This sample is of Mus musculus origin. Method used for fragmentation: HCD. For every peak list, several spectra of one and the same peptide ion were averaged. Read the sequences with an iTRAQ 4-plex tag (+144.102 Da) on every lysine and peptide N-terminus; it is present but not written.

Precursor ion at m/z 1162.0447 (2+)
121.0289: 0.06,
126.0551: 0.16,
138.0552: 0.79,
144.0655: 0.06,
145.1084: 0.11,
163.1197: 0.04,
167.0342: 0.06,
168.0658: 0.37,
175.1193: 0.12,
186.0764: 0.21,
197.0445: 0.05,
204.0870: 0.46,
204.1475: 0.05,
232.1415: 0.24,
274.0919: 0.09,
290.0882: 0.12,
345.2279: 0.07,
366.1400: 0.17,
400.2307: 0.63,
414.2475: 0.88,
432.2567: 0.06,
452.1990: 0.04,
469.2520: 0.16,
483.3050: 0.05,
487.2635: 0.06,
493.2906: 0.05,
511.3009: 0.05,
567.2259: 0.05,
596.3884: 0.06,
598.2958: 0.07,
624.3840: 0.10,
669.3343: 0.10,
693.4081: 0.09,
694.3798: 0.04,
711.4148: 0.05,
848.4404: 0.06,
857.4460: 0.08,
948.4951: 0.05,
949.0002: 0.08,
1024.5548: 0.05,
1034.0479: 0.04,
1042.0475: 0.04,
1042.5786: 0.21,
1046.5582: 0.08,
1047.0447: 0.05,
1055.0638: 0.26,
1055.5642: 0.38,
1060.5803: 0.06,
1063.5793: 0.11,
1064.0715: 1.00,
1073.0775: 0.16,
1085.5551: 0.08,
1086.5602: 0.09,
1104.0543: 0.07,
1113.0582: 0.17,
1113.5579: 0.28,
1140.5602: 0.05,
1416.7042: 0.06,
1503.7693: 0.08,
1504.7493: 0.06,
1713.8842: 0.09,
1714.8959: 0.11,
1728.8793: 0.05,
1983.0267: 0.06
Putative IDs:
  SLS(ph)PLSGTTDTKAES(ph)PAGR (prob. 98%)
PTMs: phosphorylation on S3 and phosphorylation on S15; Backbone bonds with an ion: 6 of 18; Protein match: Apoptotic chromatin condensation inducer in the nucleus (Acin1, Q9JIX8); Protein positions: 477-495
Interpreted peaks: 414.2475 [b3-H3PO4+]; 400.2307 [y4+]; 1113.5579 [precursor-H3PO4++ isotope]; 232.1415 [b1+]; 1042.5786 [y9-H3PO4+]; 1113.0582 [precursor-H3PO4++]; 469.2520 [y5-H3PO4+]; 175.1193 [y1+]; 145.1084 [tag ion]; 1714.8959 [y16-H3PO4+ isotope]; 669.3343 [y7-H3PO4+]; 624.3840 [b5-H3PO4+]; 1086.5602 [b10-H3PO4+ isotope]; 1713.8842 [y16-H3PO4+]; 1503.7693 [y14-H3PO4+]; 1085.5551 [b10-H3PO4+]; 857.4460 [y16-H3PO4++]; 345.2279 [b2+]; 598.2958 [y6-H3PO4+]; 1416.7042 [y13-H3PO4+]; 1504.7493 [y14-H3PO4+ isotope]; 204.1475 [a1+]; 567.2259 [y5+]; 1140.5602 [y9+]; 711.4148 [b6-H3PO4+]; 511.3009 [b4-H3PO4+]